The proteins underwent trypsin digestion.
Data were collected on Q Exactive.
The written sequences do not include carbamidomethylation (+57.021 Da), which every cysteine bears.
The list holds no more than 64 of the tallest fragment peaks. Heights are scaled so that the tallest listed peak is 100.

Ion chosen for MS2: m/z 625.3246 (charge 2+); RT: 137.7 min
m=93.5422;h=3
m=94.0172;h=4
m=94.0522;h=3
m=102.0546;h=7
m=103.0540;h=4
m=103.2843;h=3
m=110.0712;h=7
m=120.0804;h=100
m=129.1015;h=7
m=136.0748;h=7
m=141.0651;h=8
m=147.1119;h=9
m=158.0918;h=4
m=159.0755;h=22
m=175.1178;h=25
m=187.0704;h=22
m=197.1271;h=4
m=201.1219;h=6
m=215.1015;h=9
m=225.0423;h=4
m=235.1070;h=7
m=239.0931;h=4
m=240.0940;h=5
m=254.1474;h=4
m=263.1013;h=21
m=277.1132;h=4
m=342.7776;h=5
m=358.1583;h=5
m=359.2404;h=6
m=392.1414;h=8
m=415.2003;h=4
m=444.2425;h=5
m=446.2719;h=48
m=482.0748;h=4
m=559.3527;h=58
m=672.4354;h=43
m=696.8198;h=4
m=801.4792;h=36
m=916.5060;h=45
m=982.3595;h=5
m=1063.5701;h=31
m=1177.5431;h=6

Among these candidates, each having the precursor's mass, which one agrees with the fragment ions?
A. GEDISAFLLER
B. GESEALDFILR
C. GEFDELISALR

Answer C: GEFDELISALR. The matched b and y ions number 3 for A, 3 for B and 9 for C.

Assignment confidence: 0.99
Annotation:
mz,ion
120.0804,Imm-F
559.3527,y5
446.2719,y4
916.5060,y8
672.4354,y6
801.4792,y7
1063.5701,y9
175.1178,y1
159.0755,a2
187.0704,b2
263.1013,internal FD
392.1414,internal EFD
102.0546,Imm-E
235.1070,internal FD-CO
201.1219,internal IS
359.2404,y3
358.1583,internal DEL
158.0918,y1-NH3